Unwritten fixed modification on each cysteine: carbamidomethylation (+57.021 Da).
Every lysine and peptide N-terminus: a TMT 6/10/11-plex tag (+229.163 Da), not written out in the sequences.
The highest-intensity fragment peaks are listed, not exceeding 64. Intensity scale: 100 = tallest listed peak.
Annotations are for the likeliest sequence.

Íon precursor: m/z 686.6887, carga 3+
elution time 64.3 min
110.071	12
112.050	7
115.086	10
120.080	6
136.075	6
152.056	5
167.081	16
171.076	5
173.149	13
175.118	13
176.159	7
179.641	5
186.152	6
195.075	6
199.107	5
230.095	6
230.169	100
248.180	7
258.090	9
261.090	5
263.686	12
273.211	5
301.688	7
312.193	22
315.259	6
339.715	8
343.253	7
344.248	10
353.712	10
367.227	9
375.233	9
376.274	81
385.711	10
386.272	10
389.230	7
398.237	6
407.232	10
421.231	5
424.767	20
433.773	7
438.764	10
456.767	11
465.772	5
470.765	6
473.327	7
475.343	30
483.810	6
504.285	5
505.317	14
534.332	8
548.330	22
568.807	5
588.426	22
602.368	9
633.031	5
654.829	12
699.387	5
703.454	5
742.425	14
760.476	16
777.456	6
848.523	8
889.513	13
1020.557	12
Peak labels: intact tag (230.169), y1 (376.274), y2 (475.343), y3 (588.426), b4-H3PO4^2 (312.193), y5 (760.476), y6 (889.513), y7 (1020.557), b5-H3PO4^2 (385.711), b1 (386.272), b7-H3PO4^2 (470.765), b6-H3PO4^2 (421.231), y4 (703.454)
First choice: RPAS[Phospho]M[Oxidation]AVMEGDLVK [near certain]
Modifications: phosphorylation on S4 and oxidation on M5; Theoretical neutral mass: 2057.0456 Da; Bond coverage: 8 of 13; Protein match: Rho GTPase-activating protein 17 (ARHGAP17, Q68EM7); Position in protein: 481-494; Precursor neutral mass: 2057.044 Da; Order not fixed by the main ion series: P2-V7

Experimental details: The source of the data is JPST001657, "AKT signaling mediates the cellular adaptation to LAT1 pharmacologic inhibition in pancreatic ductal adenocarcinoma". organism=Homo sapiens. Protease for the digest: trypsin. Spectrometer: Q Exactive.